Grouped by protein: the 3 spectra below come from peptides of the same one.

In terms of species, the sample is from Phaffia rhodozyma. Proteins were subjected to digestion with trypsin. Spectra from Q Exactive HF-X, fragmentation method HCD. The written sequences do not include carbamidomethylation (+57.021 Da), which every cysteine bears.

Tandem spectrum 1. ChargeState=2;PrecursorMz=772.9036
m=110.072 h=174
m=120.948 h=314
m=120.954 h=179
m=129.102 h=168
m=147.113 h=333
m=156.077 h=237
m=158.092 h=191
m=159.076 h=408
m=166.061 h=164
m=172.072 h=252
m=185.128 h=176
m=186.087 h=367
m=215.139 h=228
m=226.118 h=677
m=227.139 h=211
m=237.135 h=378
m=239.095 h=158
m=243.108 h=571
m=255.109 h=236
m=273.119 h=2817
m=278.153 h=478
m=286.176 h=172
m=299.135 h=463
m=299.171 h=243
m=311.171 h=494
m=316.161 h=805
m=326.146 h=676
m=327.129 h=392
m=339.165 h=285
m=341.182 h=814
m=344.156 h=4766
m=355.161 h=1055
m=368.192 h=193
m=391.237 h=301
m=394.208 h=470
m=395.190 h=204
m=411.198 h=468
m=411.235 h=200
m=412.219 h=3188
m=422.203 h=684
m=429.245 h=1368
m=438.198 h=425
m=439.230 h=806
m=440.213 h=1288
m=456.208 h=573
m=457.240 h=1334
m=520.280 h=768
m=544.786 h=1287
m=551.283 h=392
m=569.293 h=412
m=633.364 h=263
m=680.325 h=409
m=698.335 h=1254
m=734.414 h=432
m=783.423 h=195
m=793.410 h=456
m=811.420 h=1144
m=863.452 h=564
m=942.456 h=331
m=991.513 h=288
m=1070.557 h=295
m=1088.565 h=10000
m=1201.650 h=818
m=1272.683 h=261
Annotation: y1 147.11 | y2 278.15 | y3 391.24 | y4 520.28 | y5 633.36 | y6 734.41 | y7 863.45 | y8 991.51 | y9 1088.57 | y9^2 544.79 | y10 1201.65 | y11 1272.68 | b2 159.08 | b3 273.12 | b4 344.16 | b5 457.24 | y1-18 129.10 | y9-18 1070.56 | b3-18 255.11 | b4-18 326.15 | b4-17 327.13 | b5-18 439.23 | b5-17 440.21 | a4 316.16 | a5 429.25 | internal NA-28 158.09 | internal GN 172.07 | internal AL 185.13 | internal NA 186.09 | internal TI 215.14 | internal PQ 226.12 | internal GNA 243.11 | internal NAL 299.17 | internal PQE 355.16 | internal PQET 456.21 | internal PQETI 569.29 | internal PQETIE 698.34
Sequences that fit:
  TGNALPQETIEIMK (confidence 0.99)

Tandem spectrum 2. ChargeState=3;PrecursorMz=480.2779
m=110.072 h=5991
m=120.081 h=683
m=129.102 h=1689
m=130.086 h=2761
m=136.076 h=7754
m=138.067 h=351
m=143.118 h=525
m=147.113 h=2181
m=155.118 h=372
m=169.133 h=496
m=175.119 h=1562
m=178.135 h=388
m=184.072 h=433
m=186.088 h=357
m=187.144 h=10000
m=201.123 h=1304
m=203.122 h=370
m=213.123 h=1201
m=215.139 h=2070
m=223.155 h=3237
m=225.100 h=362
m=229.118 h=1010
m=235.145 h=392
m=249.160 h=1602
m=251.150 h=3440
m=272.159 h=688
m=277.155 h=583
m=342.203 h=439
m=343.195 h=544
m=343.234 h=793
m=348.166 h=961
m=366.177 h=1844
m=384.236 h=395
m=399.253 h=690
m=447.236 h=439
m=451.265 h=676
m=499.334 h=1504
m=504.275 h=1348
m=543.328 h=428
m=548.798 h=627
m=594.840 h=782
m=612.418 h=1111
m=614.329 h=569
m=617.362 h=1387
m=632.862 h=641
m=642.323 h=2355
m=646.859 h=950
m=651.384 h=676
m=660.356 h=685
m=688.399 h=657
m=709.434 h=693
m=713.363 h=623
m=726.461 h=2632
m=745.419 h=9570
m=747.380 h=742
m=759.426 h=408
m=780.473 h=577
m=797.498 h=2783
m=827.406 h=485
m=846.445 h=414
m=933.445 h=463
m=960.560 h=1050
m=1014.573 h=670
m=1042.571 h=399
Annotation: y1 147.11 | y3 343.23 | y4 499.33 | y5 612.42 | y6 726.46 | y7 797.50 | y7^2 399.25 | y8 960.56 | y10^2 594.84 | y11^2 651.38 | b2 251.15 | b3 366.18 | b5 642.32 | b6 713.36 | b7 827.41 | b9^2 548.80 | b11^2 646.86 | y1-18 129.10 | y1-17 130.09 | y6-17 709.43 | y7-17 780.47 | b3-18 348.17 | a2 223.16 | a5 614.33 | internal AN 186.09 | internal LD-28 201.12 | internal LD 229.12 | internal LY-28 249.16 | internal LY 277.16 | internal LDL 342.20 | internal NIR 384.24 | H immonium 110.07 | Y immonium 136.08
Sequences that fit:
  HLDLYANIRPVK (confidence 0.99)

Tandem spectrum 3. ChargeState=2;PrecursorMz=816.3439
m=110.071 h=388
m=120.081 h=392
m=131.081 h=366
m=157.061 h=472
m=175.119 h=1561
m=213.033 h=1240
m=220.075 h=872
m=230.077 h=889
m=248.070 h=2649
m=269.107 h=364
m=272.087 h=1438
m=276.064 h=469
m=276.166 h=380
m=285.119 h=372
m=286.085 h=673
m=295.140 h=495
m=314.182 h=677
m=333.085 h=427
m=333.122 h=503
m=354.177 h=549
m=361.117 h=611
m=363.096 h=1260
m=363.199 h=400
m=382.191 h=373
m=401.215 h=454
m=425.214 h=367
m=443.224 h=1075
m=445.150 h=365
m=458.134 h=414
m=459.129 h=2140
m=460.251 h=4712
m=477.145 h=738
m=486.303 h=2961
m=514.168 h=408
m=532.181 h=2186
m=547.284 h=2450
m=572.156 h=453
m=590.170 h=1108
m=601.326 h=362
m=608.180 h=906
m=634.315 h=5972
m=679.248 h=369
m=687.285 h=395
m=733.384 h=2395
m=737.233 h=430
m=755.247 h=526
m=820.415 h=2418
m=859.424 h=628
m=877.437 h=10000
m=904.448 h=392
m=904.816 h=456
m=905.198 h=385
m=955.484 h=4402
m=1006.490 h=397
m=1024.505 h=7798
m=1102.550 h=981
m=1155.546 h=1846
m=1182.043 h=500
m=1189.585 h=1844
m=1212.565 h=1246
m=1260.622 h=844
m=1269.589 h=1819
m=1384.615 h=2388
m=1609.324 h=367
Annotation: y1 175.12 | y2 276.17 | y3 363.20 | y4 460.25 | y5 547.28 | y6 634.32 | y7 733.38 | y8 820.42 | y9 877.44 | y10 1024.51 | y11 1155.55 | y12 1212.57 | y13 1269.59 | y14 1384.62 | b2 248.07 | b3 363.10 | b5 477.15 | b6 608.18 | b7 755.25 | y4-17 443.22 | y9-18 859.42 | y10-18 1006.49 | b5-18 459.13 | b6-18 590.17 | b7-18 737.23 | a2 220.08 | internal DGG 230.08 | internal CD 276.06 | internal CDG 333.09 | internal DGGM 361.12 | F immonium 120.08
Sequences that fit:
  SCDGGMFGSVSSPSTR (confidence 0.99)

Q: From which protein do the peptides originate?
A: Mitochondrial nad-homo-isocitrate dehydrogenase (A0A0F7SF13).

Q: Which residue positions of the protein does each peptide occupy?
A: TGNALPQETIEIMK (56-69), SCDGGMFGSVSSPSTR (70-85), HLDLYANIRPVK (99-110).

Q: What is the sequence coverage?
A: 42 of the 378 residues, or 11%.